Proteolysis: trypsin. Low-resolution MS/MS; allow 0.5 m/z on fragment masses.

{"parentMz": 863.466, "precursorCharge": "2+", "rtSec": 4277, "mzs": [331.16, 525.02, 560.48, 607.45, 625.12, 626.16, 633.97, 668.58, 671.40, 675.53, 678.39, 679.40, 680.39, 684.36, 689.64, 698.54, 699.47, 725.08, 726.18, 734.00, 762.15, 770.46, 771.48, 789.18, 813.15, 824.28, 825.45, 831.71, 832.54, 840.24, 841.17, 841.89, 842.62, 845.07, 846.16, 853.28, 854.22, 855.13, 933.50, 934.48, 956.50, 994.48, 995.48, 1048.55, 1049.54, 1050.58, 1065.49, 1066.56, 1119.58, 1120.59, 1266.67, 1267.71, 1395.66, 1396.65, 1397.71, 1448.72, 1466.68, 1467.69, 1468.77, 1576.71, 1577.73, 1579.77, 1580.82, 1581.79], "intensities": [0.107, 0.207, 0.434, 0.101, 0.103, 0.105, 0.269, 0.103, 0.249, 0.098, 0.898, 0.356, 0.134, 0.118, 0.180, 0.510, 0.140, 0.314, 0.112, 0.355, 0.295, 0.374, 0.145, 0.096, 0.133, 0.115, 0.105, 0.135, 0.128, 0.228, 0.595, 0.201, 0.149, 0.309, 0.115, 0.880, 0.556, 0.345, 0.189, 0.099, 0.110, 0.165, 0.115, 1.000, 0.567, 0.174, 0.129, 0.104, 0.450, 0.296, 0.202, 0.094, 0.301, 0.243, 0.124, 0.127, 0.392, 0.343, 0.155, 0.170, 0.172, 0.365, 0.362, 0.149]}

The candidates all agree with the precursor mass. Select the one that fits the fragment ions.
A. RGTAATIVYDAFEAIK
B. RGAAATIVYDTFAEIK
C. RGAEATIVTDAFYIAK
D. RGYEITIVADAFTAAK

Pick A, RGTAATIVYDAFEAIK. Matched ions (b and y): 18 for A, 8 for B, 5 for C and 3 for D.

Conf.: 0.99
Identified fragments: 331.16 -> y3; 525.02 -> b10^2; 560.48 -> b11^2; 607.45 -> y5; 633.97 -> b12^2; 671.40 -> b7; 678.39 -> y6; 679.40 -> y6 iso1; 698.54 -> b13^2; 734.00 -> b14^2; 770.46 -> b8; 771.48 -> b8 iso1; 933.50 -> b9; 934.48 -> b9 iso1; 956.50 -> y8; 1048.55 -> b10; 1049.54 -> b10 iso1; 1119.58 -> b11; 1120.59 -> b11 iso1; 1266.67 -> b12; 1267.71 -> b12 iso1; 1395.66 -> b13; 1396.65 -> b13 iso1; 1448.72 -> b14-18; 1466.68 -> b14; 1467.69 -> b14 iso1; 1579.77 -> b15; 1580.82 -> b15 iso1